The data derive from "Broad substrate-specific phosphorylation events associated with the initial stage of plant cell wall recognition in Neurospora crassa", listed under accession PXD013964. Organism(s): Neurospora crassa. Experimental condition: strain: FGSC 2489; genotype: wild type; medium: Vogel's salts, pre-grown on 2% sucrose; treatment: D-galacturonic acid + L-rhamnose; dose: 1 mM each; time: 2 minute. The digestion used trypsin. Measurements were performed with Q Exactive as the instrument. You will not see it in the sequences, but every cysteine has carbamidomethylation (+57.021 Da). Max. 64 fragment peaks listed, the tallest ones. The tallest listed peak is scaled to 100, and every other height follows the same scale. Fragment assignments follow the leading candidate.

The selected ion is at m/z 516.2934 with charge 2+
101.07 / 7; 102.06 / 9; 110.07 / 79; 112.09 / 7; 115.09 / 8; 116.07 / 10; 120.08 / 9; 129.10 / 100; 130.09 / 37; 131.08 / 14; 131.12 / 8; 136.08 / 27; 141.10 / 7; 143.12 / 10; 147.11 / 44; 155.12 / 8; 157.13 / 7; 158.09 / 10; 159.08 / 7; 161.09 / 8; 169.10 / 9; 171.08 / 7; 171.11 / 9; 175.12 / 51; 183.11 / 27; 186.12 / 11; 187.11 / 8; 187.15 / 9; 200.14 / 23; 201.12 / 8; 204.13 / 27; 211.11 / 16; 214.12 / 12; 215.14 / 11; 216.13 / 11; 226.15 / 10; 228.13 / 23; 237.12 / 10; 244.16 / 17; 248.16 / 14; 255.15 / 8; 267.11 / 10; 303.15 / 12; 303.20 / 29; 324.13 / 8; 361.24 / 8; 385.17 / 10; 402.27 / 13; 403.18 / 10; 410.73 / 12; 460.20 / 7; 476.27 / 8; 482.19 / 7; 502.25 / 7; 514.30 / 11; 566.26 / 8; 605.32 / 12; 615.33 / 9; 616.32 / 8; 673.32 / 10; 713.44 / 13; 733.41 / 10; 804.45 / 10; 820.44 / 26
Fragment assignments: {"y1 +K": 147.11, "y2 +G": 204.13, "y3 +V": 303.20, "y4 +V": 402.27, "y8": 804.45, "b2 +LN": 228.13, "y1-H2O": 129.10, "y1-NH3": 130.09, "y2-H2O": 186.12, "y2-NH3": 187.11, "b2-NH3": 211.11, "a2": 200.14, "internal-SDTV": 403.18}
Putative IDs:
* LNSDTVVVGK (good)
Mods: none; Formula: C44H78N12O16; Error: +6.2 ppm; Share of listed intensity explained: 35%; Bonds covered: 5 of 9; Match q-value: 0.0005; From protein: ATP-dependent permease MDL2 (NCU04117, F5HH04); Position in protein: 292-301; Organism: Neurospora crassa; Observed mass: 1030.572 Da